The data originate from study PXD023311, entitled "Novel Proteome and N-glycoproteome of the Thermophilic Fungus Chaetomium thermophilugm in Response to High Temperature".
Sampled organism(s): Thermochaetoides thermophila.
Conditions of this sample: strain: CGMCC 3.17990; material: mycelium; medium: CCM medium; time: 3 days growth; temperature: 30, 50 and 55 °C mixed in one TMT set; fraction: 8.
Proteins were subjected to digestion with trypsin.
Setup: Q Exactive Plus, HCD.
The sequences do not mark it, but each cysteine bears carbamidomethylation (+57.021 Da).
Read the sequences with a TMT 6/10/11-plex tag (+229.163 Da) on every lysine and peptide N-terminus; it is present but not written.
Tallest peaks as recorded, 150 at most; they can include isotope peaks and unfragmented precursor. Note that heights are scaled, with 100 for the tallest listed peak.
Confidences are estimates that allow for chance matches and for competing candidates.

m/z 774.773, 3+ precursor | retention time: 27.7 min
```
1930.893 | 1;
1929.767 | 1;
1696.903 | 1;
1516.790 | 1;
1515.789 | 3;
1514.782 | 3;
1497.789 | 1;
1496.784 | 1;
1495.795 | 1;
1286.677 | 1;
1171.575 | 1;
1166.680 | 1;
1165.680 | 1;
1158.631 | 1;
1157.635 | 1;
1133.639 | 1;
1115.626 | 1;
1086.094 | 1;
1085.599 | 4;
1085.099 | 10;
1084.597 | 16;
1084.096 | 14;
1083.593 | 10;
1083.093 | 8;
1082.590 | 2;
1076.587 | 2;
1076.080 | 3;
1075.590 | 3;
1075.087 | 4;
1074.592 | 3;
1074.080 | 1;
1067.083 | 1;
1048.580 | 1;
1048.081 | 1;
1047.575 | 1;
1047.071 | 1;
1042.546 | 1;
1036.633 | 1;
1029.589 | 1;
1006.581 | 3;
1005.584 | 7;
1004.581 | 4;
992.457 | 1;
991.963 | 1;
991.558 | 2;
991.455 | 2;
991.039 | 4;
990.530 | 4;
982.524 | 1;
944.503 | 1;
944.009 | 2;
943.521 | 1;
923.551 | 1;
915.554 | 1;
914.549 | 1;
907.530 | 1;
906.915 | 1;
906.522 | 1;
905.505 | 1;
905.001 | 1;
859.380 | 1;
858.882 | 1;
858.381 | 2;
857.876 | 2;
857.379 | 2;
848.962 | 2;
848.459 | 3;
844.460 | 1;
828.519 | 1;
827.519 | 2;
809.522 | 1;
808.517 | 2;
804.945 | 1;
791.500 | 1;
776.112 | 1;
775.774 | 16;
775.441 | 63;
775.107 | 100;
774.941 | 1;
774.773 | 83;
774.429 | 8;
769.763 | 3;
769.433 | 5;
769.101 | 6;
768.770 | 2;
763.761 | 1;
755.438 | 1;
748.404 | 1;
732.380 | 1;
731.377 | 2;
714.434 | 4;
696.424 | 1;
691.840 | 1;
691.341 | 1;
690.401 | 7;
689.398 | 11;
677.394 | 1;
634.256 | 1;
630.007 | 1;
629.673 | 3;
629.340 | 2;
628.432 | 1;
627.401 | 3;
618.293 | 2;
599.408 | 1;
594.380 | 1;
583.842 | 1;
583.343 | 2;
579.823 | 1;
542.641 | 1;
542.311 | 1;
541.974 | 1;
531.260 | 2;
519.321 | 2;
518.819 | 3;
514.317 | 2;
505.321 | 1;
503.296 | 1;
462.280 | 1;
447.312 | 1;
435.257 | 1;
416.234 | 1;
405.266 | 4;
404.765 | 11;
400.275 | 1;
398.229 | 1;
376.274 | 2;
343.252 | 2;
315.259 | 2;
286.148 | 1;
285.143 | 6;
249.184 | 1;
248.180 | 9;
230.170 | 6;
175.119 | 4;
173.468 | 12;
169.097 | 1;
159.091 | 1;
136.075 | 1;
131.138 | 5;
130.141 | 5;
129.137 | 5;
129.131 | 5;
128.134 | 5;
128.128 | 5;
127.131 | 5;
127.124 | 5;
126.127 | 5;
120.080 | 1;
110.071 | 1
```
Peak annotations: 175.119 y1; 808.517 y4; 404.765 y4^2; 923.551 y5; 462.280 y5^2; 1036.633 y6; 518.819 y6^2; 1165.680 y7; 583.343 y7^2; 1495.795 y10; 748.404 y10^2; 804.945 y11^2; 848.459 y12^2; 905.001 y13^2; 990.530 y15^2; 343.252 b1; 400.275 b2; 514.317 b3; 627.401 b4; 714.434 b5; 827.519 b6; 914.549 b7; 1157.635 b9; 1286.677 b10; 1514.782 b12; 1074.592 b15^2; 628.432 y3-NH3; 791.500 y4-NH3; 906.522 y5-NH3; 696.424 b5-H2O; 1496.784 b12-H2O; 315.259 a1; 599.408 a4; 768.770 p-H2O^3; 769.101 p-NH3^3; 774.773 p^3; 136.075 Imm-Y; 230.170 tag ion; 126.127 reporter; 127.124 reporter; 127.131 reporter; 128.128 reporter; 128.134 reporter; 129.131 reporter; 129.137 reporter; 130.141 reporter; 131.138 reporter; 405.266 y4^2 isotope; 519.321 y6^2 isotope; 583.842 y7^2 isotope; 769.433 p-NH3^3 isotope; 769.763 p-NH3^3 2nd isotope; 775.107 p^3 isotope; 775.441 p^3 2nd isotope; 775.774 p^3 3rd isotope; 809.522 y4 isotope; 828.519 b6 isotope; 848.962 y12^2 isotope; 905.505 y13^2 isotope; 907.530 y5-NH3 isotope; 915.554 b7 isotope; 991.039 y15^2 isotope; 1075.087 b15^2 isotope; 1075.590 b15^2 2nd isotope; 1158.631 b9 isotope; 1166.680 y7 isotope; 1497.789 b12-H2O isotope; 1515.789 b12 isotope; 1516.790 b12 2nd isotope
Best match: LGNISLSNEELDYLKR (prob. 0.99)
Modifications: only the fixed ones | Chemical formula: C97[13C]8H174N24[15N]2O32 | Calculated mass: 2321.2997 Da | Matched intensity: 67% | Bond coverage: 12 of 15 | Source protein: nicotinate phosphoribosyltransferase (CTHT_0058370, G0SCT6) | Residues: 67-82 | Organism: Chaetomium thermophilum | Measured neutral mass: 2321.297 Da | Order not fixed by the main ion series: N8-E9, Y13-K15